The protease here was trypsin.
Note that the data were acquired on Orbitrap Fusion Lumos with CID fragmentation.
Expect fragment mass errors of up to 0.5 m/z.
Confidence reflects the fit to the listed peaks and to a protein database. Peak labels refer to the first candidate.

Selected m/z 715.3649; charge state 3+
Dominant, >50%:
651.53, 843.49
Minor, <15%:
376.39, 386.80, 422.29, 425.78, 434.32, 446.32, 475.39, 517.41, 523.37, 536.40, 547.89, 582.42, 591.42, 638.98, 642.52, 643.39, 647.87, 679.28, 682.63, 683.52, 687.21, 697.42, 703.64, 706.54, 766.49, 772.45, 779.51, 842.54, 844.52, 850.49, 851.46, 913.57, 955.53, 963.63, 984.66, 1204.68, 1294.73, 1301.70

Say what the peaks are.
376.39	y1 +K[+229.1629]
536.40	y2 +C[+57.0215]
779.51	y4 +QD
850.49	y5 +A
425.78	y5++
963.63	y6 +I
1204.68	y9 +PGS
1301.70	y10 +P
687.21	y11++ +A
772.45	b5
843.49	b6 +A
547.89	b9++ +PPG
591.42	b10++ +S
1294.73	b11 +I
683.52	b12++ +A
642.52	y10-H2O++
913.57	y15-H2O++
582.42	b10-H2O++
638.98	b11-H2O++
651.53	y10++ or y3
844.52	b6 M+1
851.46	y5 M+1

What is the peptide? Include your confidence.
[+229.1629]-ADNNQAPPGSIAQDC[+57.0215]K[+229.1629]
P(correct): 99%
Not ruled out: n/a

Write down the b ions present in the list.
b5, b6, b9, b10, b11 and b12.

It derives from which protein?
Double-stranded RNA-binding protein Staufen homolog 2 (STAU2, Q9NUL3), residues 549 to 564.

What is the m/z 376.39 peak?
The ion observed at m/z 376.39 is y1. It represents the last residue (K), charge 1+.